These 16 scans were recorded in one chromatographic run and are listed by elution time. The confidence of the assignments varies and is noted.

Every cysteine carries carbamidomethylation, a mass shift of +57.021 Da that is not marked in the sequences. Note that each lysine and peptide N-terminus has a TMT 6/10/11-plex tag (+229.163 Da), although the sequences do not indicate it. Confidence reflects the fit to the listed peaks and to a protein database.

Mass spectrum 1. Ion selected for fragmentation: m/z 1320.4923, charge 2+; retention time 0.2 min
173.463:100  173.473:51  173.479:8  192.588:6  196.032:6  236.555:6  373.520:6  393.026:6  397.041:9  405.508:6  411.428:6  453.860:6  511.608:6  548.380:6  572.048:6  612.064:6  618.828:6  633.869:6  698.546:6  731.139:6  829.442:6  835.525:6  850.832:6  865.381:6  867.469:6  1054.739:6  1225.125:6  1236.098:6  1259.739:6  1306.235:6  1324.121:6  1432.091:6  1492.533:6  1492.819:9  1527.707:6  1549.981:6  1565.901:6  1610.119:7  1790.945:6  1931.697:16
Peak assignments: no assignments
Best candidate: none found

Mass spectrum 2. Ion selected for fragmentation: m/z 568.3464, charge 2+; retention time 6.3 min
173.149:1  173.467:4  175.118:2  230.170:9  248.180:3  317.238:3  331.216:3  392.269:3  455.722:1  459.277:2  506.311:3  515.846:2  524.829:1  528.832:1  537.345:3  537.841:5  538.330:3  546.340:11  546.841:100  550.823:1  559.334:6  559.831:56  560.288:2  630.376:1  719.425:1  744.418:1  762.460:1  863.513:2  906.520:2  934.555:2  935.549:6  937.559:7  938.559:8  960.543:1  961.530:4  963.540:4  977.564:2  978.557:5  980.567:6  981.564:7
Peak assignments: no assignments
Best candidate: no confident match

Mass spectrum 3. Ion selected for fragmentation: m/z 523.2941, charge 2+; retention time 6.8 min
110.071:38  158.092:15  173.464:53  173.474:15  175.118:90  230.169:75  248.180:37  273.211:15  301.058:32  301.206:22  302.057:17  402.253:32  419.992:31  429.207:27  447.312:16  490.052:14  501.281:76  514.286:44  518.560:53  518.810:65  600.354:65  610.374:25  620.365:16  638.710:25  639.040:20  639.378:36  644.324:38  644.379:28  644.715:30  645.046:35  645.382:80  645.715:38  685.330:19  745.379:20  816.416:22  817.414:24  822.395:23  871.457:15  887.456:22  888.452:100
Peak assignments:
ion	m/z
y1 +R	175.12
y7	745.38
b1 +A	301.21
b2 +T	402.25
b4 +PT	600.35
y1-NH3	158.09
y4-NH3	429.21
a1	273.21
precursor-H2O(2+)	514.29
tag ion	230.17
Best candidate: ATPTPSSR (confidence 60%)

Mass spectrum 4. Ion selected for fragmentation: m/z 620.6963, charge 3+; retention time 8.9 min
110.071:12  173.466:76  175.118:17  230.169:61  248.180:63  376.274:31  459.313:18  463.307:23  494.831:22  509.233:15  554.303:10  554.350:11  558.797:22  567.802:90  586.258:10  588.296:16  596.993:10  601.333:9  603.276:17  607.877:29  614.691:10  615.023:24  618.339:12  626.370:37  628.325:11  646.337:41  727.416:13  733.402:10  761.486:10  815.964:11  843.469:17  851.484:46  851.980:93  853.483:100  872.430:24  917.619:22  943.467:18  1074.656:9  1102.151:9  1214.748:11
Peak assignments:
ion	m/z
y1 +K	376.27
y4 +PSK	917.62
y4(2+)	459.31
y5(2+) +A	494.83
y7 +PE	1214.75
y7(2+)	607.88
b4	646.34
b6 +PE	872.43
b7 +A	943.47
b4-H2O	628.33
a4	618.34
precursor-H2O(3+)	614.69
precursor-NH3(3+)	615.02
tag ion	230.17
Best candidate: NSSQPEAPSKK (confidence 75%)

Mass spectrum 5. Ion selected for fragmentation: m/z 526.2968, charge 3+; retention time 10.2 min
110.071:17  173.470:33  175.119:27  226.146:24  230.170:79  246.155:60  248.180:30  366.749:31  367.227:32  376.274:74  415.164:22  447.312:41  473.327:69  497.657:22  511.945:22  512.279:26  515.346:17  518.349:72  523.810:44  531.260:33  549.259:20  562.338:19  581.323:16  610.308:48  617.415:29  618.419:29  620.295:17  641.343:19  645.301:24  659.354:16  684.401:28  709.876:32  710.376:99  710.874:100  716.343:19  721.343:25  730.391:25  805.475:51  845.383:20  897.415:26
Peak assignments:
ion	m/z
y1 +K	376.27
y4(2+) +SIR	366.75
y7(2+) +NAE	523.81
y8(2+) +D	581.32
b3 +ADD	531.26
b4 +N	645.30
b5 +A	716.34
b6 +E	845.38
y2-NH3	515.35
tag ion	230.17
Best candidate: ADDNAESIRK (confidence 70%)

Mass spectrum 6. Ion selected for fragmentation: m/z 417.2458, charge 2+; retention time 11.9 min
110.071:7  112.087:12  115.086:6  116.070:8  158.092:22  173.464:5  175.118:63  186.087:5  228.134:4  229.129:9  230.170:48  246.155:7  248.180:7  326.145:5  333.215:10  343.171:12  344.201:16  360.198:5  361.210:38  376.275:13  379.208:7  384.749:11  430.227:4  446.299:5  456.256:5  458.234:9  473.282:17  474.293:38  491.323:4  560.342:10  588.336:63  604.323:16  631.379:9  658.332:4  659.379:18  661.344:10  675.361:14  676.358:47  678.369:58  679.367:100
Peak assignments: no assignments
Best candidate: no peptide assigned

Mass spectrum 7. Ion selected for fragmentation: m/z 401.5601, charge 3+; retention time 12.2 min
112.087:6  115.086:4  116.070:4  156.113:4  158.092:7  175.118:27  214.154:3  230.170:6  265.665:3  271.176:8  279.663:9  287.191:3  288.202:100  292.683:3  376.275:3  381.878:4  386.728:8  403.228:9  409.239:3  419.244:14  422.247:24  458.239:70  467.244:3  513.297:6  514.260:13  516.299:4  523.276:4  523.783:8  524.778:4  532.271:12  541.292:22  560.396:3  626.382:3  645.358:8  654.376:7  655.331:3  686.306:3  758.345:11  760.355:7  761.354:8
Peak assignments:
ion	m/z
y1 +R	175.12
y2 +L	288.20
y3 +D	403.23
y4 +E	532.27
y5 +L	645.36
b1 +G	287.19
b3(2+) +DR	279.66
b6(2+) +LED	458.24
y1-NH3	158.09
y2-NH3	271.18
y4-H2O	514.26
b3-NH3	541.29
b4-NH3	654.38
imm(R-NH3)	112.09
tag ion	230.17
Best candidate: GDRLEDLR (confidence 95%)
Elemental formula: C47[13C]4H88N15[15N]O17; Theoretical neutral mass: 1201.6618 Da; Explained intensity: 68%; Cleavages seen: 6 of 7; Organism: Chaetomium thermophilum

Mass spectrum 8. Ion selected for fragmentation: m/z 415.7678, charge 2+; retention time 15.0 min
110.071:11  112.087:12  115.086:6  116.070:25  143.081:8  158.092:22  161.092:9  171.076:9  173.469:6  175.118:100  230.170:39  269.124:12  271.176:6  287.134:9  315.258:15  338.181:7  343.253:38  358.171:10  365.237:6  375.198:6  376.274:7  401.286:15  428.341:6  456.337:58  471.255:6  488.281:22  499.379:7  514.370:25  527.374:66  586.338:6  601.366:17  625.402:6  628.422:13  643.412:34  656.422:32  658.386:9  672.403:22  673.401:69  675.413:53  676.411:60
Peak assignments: no assignments
Best candidate: not identified

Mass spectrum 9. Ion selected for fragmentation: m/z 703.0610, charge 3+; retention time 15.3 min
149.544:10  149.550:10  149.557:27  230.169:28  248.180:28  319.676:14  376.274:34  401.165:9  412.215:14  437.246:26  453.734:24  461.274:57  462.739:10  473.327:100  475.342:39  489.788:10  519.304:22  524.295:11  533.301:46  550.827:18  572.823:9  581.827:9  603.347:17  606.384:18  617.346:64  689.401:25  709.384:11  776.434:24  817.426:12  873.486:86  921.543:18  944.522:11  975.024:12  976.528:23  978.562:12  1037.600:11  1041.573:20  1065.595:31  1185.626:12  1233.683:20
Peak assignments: no assignments
Best candidate: no reliable match

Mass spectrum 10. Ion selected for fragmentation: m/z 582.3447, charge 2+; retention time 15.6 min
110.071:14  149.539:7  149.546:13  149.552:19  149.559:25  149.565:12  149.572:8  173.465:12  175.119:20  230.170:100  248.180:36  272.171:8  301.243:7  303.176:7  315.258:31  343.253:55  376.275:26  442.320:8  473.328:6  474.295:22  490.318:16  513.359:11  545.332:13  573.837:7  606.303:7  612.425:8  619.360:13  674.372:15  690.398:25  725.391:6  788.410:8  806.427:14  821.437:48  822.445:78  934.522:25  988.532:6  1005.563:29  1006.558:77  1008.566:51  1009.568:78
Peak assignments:
ion	m/z
y1 +R	175.12
y5	619.36
y6 +A	690.40
y7 +M	821.44
b1 +L	343.25
b2 +M	474.30
b3 +A	545.33
a1	315.26
precursor-NH3(2+)	573.84
tag ion	230.17
Best candidate: LMAPFSLR (confidence 55%)

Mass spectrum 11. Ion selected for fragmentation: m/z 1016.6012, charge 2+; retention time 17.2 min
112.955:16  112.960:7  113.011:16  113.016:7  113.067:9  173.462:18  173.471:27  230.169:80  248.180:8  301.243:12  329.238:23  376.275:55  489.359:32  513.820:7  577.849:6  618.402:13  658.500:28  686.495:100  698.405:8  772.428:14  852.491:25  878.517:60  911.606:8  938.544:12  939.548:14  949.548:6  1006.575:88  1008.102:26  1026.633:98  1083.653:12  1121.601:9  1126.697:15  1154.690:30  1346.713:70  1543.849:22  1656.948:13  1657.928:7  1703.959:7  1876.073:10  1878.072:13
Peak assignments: no assignments
Best candidate: unidentified

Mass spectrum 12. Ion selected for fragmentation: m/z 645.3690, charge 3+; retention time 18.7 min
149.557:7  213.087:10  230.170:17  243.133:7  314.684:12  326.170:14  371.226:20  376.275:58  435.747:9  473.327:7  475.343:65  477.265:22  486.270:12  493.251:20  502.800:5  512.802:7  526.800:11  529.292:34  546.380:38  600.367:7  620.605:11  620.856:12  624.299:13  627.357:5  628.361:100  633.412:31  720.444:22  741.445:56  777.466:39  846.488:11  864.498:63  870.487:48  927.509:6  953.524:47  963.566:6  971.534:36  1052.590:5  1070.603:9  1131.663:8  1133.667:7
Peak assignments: no assignments
Best candidate: unassigned

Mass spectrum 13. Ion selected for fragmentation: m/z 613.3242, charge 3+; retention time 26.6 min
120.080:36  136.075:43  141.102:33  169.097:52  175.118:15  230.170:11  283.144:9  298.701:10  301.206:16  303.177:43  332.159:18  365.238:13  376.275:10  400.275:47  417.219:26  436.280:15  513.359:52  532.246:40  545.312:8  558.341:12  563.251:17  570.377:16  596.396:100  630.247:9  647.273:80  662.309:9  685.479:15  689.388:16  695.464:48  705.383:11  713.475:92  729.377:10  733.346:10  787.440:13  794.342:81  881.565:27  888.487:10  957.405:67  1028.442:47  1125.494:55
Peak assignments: no assignments
Best candidate: no peptide assigned

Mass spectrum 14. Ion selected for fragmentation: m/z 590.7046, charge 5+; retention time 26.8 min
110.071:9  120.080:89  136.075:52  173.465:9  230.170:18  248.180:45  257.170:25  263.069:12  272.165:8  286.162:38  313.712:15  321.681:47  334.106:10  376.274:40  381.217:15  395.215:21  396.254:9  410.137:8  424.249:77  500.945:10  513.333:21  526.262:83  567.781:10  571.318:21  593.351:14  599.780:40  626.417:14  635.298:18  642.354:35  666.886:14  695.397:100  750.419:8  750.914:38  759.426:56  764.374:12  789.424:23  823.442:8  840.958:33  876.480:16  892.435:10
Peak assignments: no assignments
Best candidate: no reliable match

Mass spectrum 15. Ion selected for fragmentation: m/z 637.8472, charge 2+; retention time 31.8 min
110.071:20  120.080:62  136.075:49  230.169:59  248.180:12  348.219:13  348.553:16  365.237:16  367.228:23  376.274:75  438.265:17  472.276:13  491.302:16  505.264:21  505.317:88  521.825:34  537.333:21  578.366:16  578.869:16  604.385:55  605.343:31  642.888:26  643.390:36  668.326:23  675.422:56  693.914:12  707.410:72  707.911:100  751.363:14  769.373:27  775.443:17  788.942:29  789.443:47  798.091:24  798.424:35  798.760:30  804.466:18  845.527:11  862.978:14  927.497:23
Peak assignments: no assignments
Best candidate: unassigned

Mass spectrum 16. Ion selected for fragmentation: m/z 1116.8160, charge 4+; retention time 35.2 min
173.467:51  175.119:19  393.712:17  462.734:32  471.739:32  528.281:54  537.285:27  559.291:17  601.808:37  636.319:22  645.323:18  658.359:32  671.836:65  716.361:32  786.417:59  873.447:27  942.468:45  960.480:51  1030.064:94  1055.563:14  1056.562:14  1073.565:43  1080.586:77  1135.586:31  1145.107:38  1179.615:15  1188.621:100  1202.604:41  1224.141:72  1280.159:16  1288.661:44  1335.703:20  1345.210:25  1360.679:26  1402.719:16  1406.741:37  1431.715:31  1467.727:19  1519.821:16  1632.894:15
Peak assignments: no assignments
Best candidate: not identified

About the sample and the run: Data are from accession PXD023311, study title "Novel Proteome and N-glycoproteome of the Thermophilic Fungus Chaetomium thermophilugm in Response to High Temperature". Derived from Thermochaetoides thermophila. Recorded for this sample: strain: CGMCC 3.17990; material: mycelium; medium: CCM medium; time: 3 days growth; temperature: 30, 50 and 55 °C mixed in one TMT set; fraction: 6. Proteolytic enzyme: trypsin. The fragmentation method was HCD, and the measurements were made on Q Exactive Plus.